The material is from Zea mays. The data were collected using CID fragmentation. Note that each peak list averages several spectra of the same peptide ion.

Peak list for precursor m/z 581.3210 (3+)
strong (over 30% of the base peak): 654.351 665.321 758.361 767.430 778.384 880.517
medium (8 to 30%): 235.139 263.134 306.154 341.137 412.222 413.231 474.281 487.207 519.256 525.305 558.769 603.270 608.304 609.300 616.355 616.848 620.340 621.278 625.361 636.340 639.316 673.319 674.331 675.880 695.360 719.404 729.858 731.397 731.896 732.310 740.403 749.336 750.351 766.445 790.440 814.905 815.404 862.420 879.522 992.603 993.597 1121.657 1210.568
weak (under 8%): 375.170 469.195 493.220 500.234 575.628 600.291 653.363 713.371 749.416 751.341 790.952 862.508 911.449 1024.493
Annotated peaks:
ion	m/z
y4+	412.222
y5+ +I	525.305
y6+ +Q[Deamidated]	654.351
y7+ +L	767.430
y8+ +L	880.517
y9+ +L	993.597
y10+ +Q	1121.657
y11++ +Q	625.361
y12++ +T	675.880
y13++ +E	740.403
b2+ +YV	263.134
b4+ +ET	493.220
b5+ +Q	621.278
b6+ +Q	749.336
b7+ +L	862.420
y11-NH3++	616.848
y13-H2O++	731.397
y13-NH3++	731.896
b5-H2O+	603.270
b6-NH3+	732.310
a2+	235.139
precursor-NH3+++	575.628
int ETQQ	487.207
y4+ 13C	413.231
b6+ 13C	750.351
Likeliest peptide: YVETQQLLLQ[Deamidated]IAGHK (0.99)
Modifications: deamidation on Q10; Formula: C79H128N20O24; Calculated monoisotopic mass: 1740.9410 Da; Protein match: Phosphoenolpyruvate carboxylase 1 (PEP1, P04711); Protein positions: 864-878; Taxon: Zea mays; Residues the ladder does not order: Y1-V2, A12-K15